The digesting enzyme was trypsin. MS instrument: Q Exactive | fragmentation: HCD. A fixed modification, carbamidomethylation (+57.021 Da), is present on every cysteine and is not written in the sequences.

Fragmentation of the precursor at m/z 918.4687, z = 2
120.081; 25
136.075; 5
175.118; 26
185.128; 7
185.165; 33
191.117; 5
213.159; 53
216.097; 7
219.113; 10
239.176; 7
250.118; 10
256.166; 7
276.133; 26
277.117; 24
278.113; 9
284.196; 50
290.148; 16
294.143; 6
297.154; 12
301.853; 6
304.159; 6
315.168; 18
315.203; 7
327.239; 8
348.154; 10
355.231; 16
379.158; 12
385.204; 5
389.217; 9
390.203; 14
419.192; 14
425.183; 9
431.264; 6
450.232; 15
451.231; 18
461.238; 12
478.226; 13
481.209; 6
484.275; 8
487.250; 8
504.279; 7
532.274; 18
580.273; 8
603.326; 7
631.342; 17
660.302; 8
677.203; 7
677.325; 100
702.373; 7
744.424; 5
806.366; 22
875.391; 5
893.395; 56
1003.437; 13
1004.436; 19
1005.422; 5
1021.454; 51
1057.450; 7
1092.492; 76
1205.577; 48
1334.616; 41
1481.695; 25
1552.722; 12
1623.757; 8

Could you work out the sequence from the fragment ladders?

The precursor ion (m/z 918.4687, charge 2+) has a neutral mass of 1834.923 Da.

y ions: C-terminus first, starting mass water plus a proton (19.018):
y1 175.118: +156.100 = R
y2 304.159: +129.041 = E
y3 451.231: +147.072 = F
y4 580.273: +129.042 = E
y5 677.325: +97.052 = P
y6 806.366: +129.041 = E
y7 893.395: +87.029 = S
y8 1021.454: +128.059 = Q
y9 1092.492: +71.038 = A
y10 1205.577: +113.085 = L/I
y11 1334.616: +129.039 = E
y12 1481.695: +147.079 = F
y13 1552.722: +71.027 = A
y14 1623.757: +71.035 = A
What remains between the final y ion and the whole peptide (MH+)? 212.17 = a gap, not read here

Stepping through the b ions from the N-terminus, beginning from a proton (1.007):
b2 213.159: +212.152 = a gap that may be L/I + V (this step gives no order)
b3 284.196: +71.037 = A
b4 355.231: +71.035 = A
b6 631.342: +276.111 = a gap that may be E + F (this step gives no order)
b7 744.424: +113.082 = L/I

The steps fix {212.152}AAFELAQSEPEFER, where a mass stands for residues that they leave open. I and L are not distinguished.

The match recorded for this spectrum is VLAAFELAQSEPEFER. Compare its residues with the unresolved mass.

212.152 = VL (calculated 212.152)
Total: 1834.910 Da calculated, 1834.923 Da from the precursor.

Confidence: strong
Peaks accounted for: 120.081 is immonium F; 175.118 is y1+; 185.128 is int(LA); 185.165 is a2+; 191.117 is int(AF-CO); 213.159 is b2+; 216.097 is int(QS); 219.113 is int(AF); 256.166 is int(LAA); 277.117 is int(FE); 284.196 is b3+; 290.148 is int(AAF); 304.159 is y2+; 327.239 is a4+; 348.154 is int(AFE); 355.231 is b4+; 390.203 is int(FEL); 419.192 is int(AAFE); 451.231 is y3+; 461.238 is int(AFEL); 580.273 is y4+; 631.342 is b6+; 660.302 is y5-NH3+; 677.325 is y5+; 744.424 is b7+; 806.366 is y6+; 875.391 is y7-H2O+; 893.395 is y7+; 1003.437 is y8-H2O+; 1004.436 is y8-NH3+; 1021.454 is y8+; 1092.492 is y9+; 1205.577 is y10+; 1334.616 is y11+; 1481.695 is y12+; 1552.722 is y13+; 1623.757 is y14+